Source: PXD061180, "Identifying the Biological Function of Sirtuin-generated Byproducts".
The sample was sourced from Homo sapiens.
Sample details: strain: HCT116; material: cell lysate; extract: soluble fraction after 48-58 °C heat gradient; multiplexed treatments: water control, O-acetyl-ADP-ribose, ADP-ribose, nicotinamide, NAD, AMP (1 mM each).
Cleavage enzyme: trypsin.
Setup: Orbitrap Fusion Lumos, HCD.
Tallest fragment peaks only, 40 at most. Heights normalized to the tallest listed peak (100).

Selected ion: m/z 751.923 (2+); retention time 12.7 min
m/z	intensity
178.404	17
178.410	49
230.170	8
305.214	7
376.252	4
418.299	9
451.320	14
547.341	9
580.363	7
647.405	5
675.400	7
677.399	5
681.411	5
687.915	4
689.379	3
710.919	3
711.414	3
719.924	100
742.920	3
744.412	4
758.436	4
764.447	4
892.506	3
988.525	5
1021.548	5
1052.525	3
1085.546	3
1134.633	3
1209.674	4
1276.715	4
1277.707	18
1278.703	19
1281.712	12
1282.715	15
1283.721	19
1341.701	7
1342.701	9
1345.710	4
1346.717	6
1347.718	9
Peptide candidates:
- [+304.2071]-LEQM[+15.9949]TEK[+304.2071] (secure, 99%)
Molecular formula: C52[13C]14H113N11[15N]4O21S
Share of listed intensity explained: 46%
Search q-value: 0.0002
Protein match: RNA polymerase-associated protein RTF1 homolog (RTF1, Q92541)
Protein positions: 196-202
Observed mass: 1501.831 Da
Order not fixed by the main ion series: none
Interpreted peaks:
451.320: y(1)
580.363: y(2)
681.411: y(3)
1085.546: y(6)
418.299: b(1)
547.341: b(2)
675.400: b(3)
1052.525: b(6)
764.447: y(4)-64
892.506: y(5)-64
1021.548: y(6)-64
758.436: b(4)-64
988.525: b(6)-64
647.405: a(3)
719.924: precursor-64^2
742.920: precursor-18^2
305.214: intact tag